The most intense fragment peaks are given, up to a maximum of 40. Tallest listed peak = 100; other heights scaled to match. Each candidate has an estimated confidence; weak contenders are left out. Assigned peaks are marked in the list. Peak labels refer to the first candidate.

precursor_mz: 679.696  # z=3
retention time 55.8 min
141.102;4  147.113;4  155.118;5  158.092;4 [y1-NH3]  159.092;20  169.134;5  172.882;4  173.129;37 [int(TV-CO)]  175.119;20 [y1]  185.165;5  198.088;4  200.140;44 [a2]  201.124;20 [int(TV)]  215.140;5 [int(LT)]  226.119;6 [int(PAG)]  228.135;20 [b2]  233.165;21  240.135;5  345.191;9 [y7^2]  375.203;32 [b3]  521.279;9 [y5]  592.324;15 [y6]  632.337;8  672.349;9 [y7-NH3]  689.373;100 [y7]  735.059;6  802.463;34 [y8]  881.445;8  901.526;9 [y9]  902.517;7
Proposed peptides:
#1 NLFLTGNQM(+15.99)TVLPAGAFAR (confidence 90%)
Modifications: oxidation on M9
Formula: C91H145N25O26S
Theoretical neutral mass: 2036.0513 Da
Explained intensity: 78%
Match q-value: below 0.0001
Measured neutral mass: 2036.066 Da

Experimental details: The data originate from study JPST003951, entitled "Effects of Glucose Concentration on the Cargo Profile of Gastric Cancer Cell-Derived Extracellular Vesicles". The sample derives from Mus musculus. Experimental condition: strain: GAN-KP gastric cancer cells; material: extracellular vesicles from conditioned medium. Proteins were subjected to digestion with trypsin. Instrument used: Q Exactive.